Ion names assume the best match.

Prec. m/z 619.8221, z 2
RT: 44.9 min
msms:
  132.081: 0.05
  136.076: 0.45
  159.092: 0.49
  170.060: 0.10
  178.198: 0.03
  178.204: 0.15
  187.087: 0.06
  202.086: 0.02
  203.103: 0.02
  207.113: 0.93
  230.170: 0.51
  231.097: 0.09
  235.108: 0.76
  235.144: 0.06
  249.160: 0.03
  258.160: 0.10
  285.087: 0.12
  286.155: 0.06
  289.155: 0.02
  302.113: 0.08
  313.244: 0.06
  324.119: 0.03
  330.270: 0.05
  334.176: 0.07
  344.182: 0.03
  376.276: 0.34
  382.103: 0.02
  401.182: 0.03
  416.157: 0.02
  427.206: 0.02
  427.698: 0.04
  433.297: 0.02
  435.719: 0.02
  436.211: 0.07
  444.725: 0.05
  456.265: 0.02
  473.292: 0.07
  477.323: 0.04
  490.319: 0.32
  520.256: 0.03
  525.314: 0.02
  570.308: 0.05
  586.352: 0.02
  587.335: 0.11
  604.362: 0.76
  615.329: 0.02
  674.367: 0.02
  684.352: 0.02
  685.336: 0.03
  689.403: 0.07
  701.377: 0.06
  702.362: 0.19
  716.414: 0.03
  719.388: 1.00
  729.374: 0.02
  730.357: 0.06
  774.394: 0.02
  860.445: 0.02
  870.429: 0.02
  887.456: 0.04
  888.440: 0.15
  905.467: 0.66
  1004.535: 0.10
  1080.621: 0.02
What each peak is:
m/z 136.076: Y immonium
m/z 159.092: W immonium
m/z 207.113: a_2
m/z 230.170: cleaved tag
m/z 235.108: b_2
m/z 258.160: int. VW-CO
m/z 286.155: int. VW
m/z 302.113: int. WD
m/z 334.176: b_3
m/z 376.276: y_1
m/z 401.182: int. VWD
m/z 416.157: int. WDN
m/z 444.725: y_5-NH3²⁺
m/z 473.292: y_2-NH3
m/z 490.319: y_2
m/z 520.256: b_4
m/z 586.352: y_3-H2O
m/z 587.335: y_3-NH3
m/z 604.362: y_3
m/z 701.377: y_4-H2O
m/z 702.362: y_4-NH3
m/z 719.388: y_4
m/z 887.456: y_5-H2O
m/z 888.440: y_5-NH3
m/z 905.467: y_5
m/z 1004.535: y_6
Proposed peptide: AYVWDNNK(+229.16) (almost certain)
Formula: C54[13C]4H84N13[15N]O16
Intensity explained: 82%
Cleavages seen: 6 of 7
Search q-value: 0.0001
Protein's organism: Mus musculus
Measured neutral mass: 1237.630 Da

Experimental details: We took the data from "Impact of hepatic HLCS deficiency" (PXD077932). The sample material stems from Mus musculus. The sample: run type: fraction series; material: liver; genotype: Hlcs floxed; time: 24 h fasted; tmt mix: eGFP-injected control and iCre-injected Hlcs liver knockout; fraction: 17. Proteins were proteolysed with trypsin. Acquisition details: instrument Orbitrap Fusion Lumos, fragmentation HCD.